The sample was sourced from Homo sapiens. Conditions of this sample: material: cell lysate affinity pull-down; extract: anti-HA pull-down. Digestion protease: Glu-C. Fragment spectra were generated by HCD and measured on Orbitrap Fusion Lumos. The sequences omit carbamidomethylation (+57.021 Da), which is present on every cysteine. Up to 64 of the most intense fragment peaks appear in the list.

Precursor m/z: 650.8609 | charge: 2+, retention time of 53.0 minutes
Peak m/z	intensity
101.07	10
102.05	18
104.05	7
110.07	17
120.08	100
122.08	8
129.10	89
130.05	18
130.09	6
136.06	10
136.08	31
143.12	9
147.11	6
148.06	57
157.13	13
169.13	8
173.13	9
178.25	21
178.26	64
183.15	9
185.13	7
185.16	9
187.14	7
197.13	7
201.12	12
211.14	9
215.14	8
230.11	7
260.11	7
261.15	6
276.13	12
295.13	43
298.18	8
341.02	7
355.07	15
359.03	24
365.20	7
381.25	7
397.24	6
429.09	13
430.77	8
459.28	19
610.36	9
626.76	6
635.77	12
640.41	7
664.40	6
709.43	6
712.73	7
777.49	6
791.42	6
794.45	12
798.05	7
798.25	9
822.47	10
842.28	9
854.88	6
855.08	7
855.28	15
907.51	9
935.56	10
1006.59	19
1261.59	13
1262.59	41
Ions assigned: 102.05 E immonium, 120.08 F immonium, 130.05 y1-H2O, 148.06 y1, 169.13 a2, 197.13 b2, 230.11 int(TGA), 276.13 int(GAF), 295.13 y2, 298.18 int(PSL), 381.25 int(LPLG), 397.24 b4, 664.40 b7, 777.49 b8, 935.56 b10, 1006.59 b11
Candidates:
* VPSLPLGLTGAFE (almost certain)
Modified residues: none
Formula: C61H97N13O18
Theoretical neutral mass: 1299.7075 Da
Mass error: -0.2 ppm
Matched intensity: 34%
Bond coverage: 7 of 12
Protein's organism: Homo sapiens